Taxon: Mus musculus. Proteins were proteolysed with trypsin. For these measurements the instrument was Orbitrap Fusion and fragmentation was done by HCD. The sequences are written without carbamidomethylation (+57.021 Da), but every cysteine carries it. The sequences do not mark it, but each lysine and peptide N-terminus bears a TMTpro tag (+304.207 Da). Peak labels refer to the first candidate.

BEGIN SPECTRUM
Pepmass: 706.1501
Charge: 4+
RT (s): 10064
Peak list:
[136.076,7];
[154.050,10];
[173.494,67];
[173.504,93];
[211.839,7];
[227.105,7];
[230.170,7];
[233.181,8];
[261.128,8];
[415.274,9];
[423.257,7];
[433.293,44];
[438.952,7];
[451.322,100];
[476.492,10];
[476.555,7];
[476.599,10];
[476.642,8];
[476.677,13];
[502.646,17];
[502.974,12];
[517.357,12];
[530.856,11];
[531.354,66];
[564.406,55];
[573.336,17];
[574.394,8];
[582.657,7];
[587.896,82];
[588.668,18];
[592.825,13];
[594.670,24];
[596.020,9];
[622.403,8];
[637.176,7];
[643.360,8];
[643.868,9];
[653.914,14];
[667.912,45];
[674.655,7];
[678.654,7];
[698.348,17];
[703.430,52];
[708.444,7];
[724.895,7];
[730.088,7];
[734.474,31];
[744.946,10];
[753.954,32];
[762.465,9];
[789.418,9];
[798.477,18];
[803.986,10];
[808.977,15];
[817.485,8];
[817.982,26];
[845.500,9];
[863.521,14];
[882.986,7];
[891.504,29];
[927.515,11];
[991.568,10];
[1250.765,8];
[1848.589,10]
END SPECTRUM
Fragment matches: 451.322: y1, 564.406: y2, 798.477: y4, 927.515: y5, 433.293: b3++, 531.354: b5++, 587.896: b6++, 667.912: b7++, 703.430: b8++, 753.954: b9++, 817.982: b10++, 891.504: b11++, 734.474: y4-CH4SO, 863.521: y5-CH4SO, 744.946: b9-H2O++, 808.977: b10-H2O++, 882.986: b11-NH3++, 261.128: M(+15.99)L internal
Top candidate: AGKPVICATQM(+15.99)LESM(+15.99)IK
Certainty: almost certain
Mods: oxidation on M11 and oxidation on M15
Elemental formula: C104[13C]21H216N24[15N]6O35S3
Precursor error: -0.7 ppm
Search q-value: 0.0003
Protein: Pyruvate kinase PKM (Pkm, P52480)
Protein positions: 320-336
Observed mass: 2820.571 Da